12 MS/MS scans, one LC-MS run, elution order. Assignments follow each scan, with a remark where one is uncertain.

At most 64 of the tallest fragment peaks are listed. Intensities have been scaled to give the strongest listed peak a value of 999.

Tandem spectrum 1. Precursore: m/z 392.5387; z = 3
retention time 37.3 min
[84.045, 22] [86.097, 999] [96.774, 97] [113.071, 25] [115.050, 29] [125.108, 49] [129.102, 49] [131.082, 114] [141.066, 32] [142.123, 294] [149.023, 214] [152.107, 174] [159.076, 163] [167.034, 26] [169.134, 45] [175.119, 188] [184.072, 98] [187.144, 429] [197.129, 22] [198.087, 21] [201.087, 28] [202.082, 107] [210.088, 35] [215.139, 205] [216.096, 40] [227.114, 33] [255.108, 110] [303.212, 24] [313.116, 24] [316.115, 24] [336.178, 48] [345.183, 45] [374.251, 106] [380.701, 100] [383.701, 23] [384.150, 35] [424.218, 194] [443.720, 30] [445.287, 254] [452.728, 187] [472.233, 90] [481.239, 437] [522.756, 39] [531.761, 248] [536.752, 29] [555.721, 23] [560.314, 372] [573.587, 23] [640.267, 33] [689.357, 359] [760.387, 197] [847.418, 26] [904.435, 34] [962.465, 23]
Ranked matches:
#1 LTGGSAEDAAKR (very high)
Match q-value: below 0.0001; Precursor neutral mass: 1174.594 Da
Peak labels: y1+ (175.12), y2+ (303.21), y3+ (374.25), y4+ (445.29), y5+ (560.31), y6+ (689.36), y6++ (345.18), y7+ (760.39), y7++ (380.70), y8+ (847.42), y8++ (424.22), y9++ (452.73), y10++ (481.24), y11++ (531.76), b2+ (215.14), y6-H2O++ (336.18), y9-H2O++ (443.72), y10-H2O++ (472.23), y11-H2O++ (522.76), b2-H2O+ (197.13), a2+ (187.14), int GG (115.05), int TG-CO (131.08), int TG-H2O (141.07), int TG (159.08), int GGS-H2O (184.07), int TGG-H2O (198.09), int AE (201.09), int GGS (202.08), int TGG (216.10), int AED (316.12), E-H2O immonium (84.05), L/I immonium (86.10)

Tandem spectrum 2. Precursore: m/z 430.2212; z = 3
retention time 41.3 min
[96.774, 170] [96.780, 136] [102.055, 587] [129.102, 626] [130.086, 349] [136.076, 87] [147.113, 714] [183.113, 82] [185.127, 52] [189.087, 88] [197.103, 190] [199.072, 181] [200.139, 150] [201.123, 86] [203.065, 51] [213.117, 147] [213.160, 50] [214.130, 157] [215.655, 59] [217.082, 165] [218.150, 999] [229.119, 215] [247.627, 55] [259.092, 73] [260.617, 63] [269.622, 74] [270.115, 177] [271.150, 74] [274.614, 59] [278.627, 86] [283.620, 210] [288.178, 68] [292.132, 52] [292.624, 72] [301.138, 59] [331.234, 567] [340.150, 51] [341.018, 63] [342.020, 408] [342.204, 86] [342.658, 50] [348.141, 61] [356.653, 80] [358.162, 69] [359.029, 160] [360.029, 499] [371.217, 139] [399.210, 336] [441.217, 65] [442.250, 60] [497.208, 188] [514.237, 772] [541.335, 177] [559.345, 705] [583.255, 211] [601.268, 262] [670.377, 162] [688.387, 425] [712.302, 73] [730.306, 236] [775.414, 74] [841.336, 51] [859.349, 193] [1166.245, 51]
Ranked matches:
#1 GRGQDSEEVIAK (very high)
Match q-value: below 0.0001; Precursor neutral mass: 1287.642 Da
Peak labels: y1+ (147.11), y2+ (218.15), y3+ (331.23), y4++ (215.66), y5+ (559.35), y6+ (688.39), y7+ (775.41), b2+ (214.13), b3+ (271.15), b4+ (399.21), b5+ (514.24), b6+ (601.27), b6++ (301.14), b7+ (730.31), b8+ (859.35), y1-H2O+ (129.10), y1-NH3+ (130.09), y2-H2O+ (200.14), y2-NH3+ (201.12), y5-H2O+ (541.34), y6-H2O+ (670.38), b2-NH3+ (197.10), b5-NH3+ (497.21), b6-H2O+ (583.26), b6-H2O++ (292.13), b6-NH3++ (292.62), b7-H2O+ (712.30), b7-H2O++ (356.65), b8-H2O+ (841.34), a4+ (371.22), int IA (185.13), int SE-CO (189.09), int SE-H2O (199.07), int DS (203.07), int VI (213.16), int SE (217.08), int EV (229.12), int EE (259.09), int EEV-H2O (340.15), int EVI (342.20), int EEV (358.16), E immonium (102.06)

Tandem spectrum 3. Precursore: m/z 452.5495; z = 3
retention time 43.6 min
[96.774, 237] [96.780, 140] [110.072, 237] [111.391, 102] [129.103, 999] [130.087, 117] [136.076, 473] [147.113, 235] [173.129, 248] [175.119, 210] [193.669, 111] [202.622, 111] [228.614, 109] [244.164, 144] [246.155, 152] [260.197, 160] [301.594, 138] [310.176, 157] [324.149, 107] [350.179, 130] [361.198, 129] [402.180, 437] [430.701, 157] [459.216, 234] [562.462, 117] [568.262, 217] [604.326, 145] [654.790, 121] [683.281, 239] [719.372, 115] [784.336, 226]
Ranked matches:
#1 NKSEITDEEYK (very high)
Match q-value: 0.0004; Precursor neutral mass: 1354.627 Da
Peak labels: y1+ (147.11), y2+ (310.18), y4+ (568.26), y5+ (683.28), y6+ (784.34), b4+ (459.22), y1-H2O+ (129.10), y1-NH3+ (130.09), Y immonium (136.08)

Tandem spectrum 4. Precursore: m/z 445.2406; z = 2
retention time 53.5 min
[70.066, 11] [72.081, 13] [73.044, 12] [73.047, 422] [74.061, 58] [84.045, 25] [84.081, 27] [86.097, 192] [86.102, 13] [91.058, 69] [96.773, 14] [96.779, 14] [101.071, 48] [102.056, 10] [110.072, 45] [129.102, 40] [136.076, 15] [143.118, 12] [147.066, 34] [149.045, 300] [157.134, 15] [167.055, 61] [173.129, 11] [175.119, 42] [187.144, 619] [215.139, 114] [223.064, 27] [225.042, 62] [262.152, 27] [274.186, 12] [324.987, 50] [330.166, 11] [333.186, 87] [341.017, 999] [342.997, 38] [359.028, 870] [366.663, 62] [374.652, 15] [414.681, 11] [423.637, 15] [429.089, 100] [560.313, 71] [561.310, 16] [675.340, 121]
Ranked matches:
#1 TLDNLASR (very high)
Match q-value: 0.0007; Precursor neutral mass: 888.467 Da
Peak labels: y1+ (175.12), y2+ (262.15), y3+ (333.19), y5+ (560.31), y6+ (675.34), b2+ (215.14), b3+ (330.17), a1+ (74.06), a2+ (187.14), L/I immonium (86.10)

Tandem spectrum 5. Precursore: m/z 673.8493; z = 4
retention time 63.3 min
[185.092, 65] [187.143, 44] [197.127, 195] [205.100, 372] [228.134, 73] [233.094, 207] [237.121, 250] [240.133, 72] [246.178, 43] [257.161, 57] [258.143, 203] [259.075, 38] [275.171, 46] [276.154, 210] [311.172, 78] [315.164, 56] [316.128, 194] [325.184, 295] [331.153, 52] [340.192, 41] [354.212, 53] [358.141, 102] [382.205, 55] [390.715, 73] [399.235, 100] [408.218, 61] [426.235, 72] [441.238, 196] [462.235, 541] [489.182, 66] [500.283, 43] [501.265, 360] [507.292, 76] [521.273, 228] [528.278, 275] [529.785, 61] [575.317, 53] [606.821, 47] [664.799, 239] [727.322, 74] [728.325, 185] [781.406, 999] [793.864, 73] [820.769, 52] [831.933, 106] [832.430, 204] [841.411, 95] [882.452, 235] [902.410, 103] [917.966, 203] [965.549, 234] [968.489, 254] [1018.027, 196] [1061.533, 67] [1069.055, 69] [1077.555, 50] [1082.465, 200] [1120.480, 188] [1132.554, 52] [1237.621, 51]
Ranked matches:
#1 TMPVQTVTATTPSGSRPAVTAHPEQK (high)
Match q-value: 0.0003; Precursor neutral mass: 2691.368 Da
Peak labels: y2+ (275.17), y4+ (501.27), y6+++ (237.12), y10+ (1077.56), y15++ (781.41), y15+++ (521.27), y16++ (831.93), y17++ (882.45), y18++ (917.97), y19++ (968.49), y20++ (1018.03), y24+++ (820.77), b2+ (233.09), y2-H2O+ (257.16), y2-NH3+ (258.14), b8-NH3+ (841.41), a2+ (205.10), int PS (185.09), int PV (197.13), int VQ (228.13), int PVQ (325.18), int PVQT (426.24), y16++ 13C (832.43)

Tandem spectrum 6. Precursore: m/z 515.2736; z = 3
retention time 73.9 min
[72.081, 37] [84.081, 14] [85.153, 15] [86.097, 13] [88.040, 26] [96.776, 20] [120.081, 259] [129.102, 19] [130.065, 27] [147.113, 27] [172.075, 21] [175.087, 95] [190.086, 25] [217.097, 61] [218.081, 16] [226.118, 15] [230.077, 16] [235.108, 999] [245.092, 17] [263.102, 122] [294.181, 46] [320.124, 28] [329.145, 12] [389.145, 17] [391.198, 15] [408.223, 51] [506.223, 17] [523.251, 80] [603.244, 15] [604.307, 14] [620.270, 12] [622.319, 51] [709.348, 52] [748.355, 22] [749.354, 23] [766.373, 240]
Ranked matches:
#1 SSAASIPLNVEAQTR (low)
Precursor neutral mass: 1542.799 Da
Peak labels: y5+ (604.31), V immonium (72.08), L/I immonium (86.10)
Another precursor seems to contribute: DFGSVDNFK, 2+, precursor 514.74. Ions: y1+ (147.11), b2+ (263.10), y2+ (294.18), b3+ (320.12), y3+ (408.22), b5+ (506.22), y4+ (523.25), y5+ (622.32), y6+ (709.35), y7+ (766.37)

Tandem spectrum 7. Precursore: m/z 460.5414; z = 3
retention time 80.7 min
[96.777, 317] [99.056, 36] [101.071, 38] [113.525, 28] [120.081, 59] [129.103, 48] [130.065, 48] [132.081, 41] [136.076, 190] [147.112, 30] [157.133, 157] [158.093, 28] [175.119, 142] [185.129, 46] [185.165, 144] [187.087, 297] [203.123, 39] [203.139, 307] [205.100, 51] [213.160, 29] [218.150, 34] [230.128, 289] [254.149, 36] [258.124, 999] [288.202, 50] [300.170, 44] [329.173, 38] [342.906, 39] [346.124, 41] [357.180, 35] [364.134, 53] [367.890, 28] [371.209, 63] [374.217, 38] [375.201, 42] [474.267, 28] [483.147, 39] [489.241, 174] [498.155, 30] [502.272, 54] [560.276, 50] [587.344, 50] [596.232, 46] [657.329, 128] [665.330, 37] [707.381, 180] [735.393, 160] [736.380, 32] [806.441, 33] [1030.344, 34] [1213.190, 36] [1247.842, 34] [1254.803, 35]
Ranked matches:
#1 MMTMLDPANAER (high)
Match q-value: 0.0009; Precursor neutral mass: 1378.602 Da
Peak labels: y1+ (175.12), y3+ (375.20), y4+ (489.24), y5+ (560.28), y6+ (657.33), y6++ (329.17), b3+ (364.13), y1-NH3+ (158.09), b3-H2O+ (346.12)

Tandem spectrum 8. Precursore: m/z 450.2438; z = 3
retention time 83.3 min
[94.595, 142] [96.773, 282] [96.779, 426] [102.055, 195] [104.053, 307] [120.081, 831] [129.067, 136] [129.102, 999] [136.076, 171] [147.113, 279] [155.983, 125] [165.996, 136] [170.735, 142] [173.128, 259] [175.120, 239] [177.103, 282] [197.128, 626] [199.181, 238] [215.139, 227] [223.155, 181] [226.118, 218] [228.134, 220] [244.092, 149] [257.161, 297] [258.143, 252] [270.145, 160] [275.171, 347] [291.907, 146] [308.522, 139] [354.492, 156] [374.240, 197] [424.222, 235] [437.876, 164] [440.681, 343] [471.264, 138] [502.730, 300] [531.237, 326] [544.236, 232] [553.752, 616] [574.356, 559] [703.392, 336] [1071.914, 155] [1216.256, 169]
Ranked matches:
#1 QSSLMVESLVQK (high)
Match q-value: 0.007; Precursor neutral mass: 1347.710 Da
Peak labels: y1+ (147.11), y2+ (275.17), y3+ (374.24), y5+ (574.36), y6+ (703.39), y1-H2O+ (129.10), y2-H2O+ (257.16), y2-NH3+ (258.14), E immonium (102.06), M immonium (104.05)

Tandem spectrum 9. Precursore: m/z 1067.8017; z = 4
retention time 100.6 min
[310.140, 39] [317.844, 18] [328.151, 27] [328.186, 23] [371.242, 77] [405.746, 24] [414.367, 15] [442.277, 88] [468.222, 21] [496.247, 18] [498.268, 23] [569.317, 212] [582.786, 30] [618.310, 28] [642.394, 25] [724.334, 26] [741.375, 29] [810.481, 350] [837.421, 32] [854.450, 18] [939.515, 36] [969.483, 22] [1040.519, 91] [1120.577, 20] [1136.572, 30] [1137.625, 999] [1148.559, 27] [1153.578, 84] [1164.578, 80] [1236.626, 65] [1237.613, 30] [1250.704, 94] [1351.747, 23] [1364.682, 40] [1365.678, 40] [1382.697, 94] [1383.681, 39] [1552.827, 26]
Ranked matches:
#1 VEVQGDLNNALTQPQNQQQLNNVAVNSTLPTEPATVAPVR (high)
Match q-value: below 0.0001; Precursor neutral mass: 4267.178 Da
Peak labels: y3+ (371.24), y4+ (442.28), y6+ (642.39), y8+ (810.48), y8++ (405.75), y9+ (939.52), y11+ (1137.63), y11++ (569.32), y12+ (1250.70), y13+ (1351.75), y15+ (1552.83), b3+ (328.19), b7+ (741.38), b10+ (1040.52), b11+ (1153.58), b13+ (1382.70), y11-NH3+ (1120.58), b5-NH3+ (496.25), b8-H2O+ (837.42), b11-NH3+ (1136.57), b12-H2O+ (1236.63), b12-NH3+ (1237.61), b13-H2O+ (1364.68), b13-NH3+ (1365.68), int PTE-H2O (310.14), int PTE (328.15), int QPQN (468.22), int QQQL (498.27), int PQNQQQ (724.33)

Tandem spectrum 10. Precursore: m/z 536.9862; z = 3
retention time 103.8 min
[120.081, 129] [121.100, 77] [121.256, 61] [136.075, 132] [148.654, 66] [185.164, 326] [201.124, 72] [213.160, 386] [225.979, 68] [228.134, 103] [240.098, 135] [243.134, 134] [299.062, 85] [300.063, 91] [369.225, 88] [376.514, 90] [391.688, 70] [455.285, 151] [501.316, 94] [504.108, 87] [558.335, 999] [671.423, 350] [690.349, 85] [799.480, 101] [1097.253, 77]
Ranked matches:
#1 LVLEVQQQLGGGIVR (high)
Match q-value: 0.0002; Precursor neutral mass: 1607.937 Da
Peak labels: y5+ (501.32), y6+ (558.34), y7+ (671.42), y8+ (799.48), b2+ (213.16), b4+ (455.29), a2+ (185.16), int VQ (228.13), int LE (243.13)

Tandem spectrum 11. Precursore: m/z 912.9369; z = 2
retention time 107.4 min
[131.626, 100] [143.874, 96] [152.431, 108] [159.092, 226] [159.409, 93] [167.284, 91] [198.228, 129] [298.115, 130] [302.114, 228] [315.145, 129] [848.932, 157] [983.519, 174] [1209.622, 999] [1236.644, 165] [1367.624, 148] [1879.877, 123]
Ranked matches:
#1 WDWQPEPVNEALNAR (low)
Precursor neutral mass: 1823.859 Da
Peak labels: y9+ (983.52), y11+ (1209.62), b2+ (302.11), int WQ (315.15), W immonium (159.09)

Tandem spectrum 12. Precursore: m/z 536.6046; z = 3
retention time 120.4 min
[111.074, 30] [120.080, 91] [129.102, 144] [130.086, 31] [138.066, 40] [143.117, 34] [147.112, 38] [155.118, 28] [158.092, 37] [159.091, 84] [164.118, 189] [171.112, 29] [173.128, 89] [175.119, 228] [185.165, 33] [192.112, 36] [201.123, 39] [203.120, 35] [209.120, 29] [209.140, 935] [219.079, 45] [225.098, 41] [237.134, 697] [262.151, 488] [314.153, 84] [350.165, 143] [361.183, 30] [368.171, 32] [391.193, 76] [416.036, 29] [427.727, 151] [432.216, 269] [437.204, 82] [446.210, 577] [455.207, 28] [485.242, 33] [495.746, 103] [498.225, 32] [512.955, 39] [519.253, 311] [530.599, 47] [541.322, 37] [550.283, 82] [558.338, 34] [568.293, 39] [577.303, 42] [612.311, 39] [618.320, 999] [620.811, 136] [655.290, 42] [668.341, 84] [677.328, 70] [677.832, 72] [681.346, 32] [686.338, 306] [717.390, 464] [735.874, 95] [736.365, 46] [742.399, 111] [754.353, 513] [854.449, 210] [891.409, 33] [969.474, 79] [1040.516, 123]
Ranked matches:
#1 HVMSIADHVVQESR (very high)
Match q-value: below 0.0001; Precursor neutral mass: 1606.792 Da
Peak labels: y1+ (175.12), y2+ (262.15), y3+ (391.19), y4+ (519.25), y5+ (618.32), y6+ (717.39), y7+ (854.45), y7++ (427.73), y8+ (969.47), y8++ (485.24), y9+ (1040.52), y10++ (577.30), y11++ (620.81), y12++ (686.34), y13++ (735.87), b2+ (237.13), b3+ (368.17), b4+ (455.21), b5+ (568.29), b7+ (754.35), b8+ (891.41), b8++ (446.21), b9++ (495.75), y1-NH3+ (158.09), y11-NH3++ (612.31), y12-H2O++ (677.33), y12-NH3++ (677.83), b3-H2O+ (350.17), b5-H2O+ (550.28), a2+ (209.14), parent-H2O+++ (530.60), int SI-CO (173.13), int SI (201.12), int MS (219.08)

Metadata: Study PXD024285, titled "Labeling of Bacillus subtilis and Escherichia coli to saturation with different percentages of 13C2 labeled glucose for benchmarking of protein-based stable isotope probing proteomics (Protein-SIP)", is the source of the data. The study's record names Escherichia coli and Bacillus subtilis subsp. subtilis 6051-HGW. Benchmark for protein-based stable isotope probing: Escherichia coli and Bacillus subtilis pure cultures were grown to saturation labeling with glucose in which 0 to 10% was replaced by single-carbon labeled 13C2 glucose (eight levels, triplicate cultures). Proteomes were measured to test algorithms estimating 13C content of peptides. Conditions of this sample: strain: K12; material: cells; medium: M9 minimal medium with glucose; treatment: glucose-2-13C labeling; dose: 0% 13C2 glucose (natural abundance). The digest was prepared with trypsin. Mass spectrometer Q Exactive Plus, fragmentation HCD.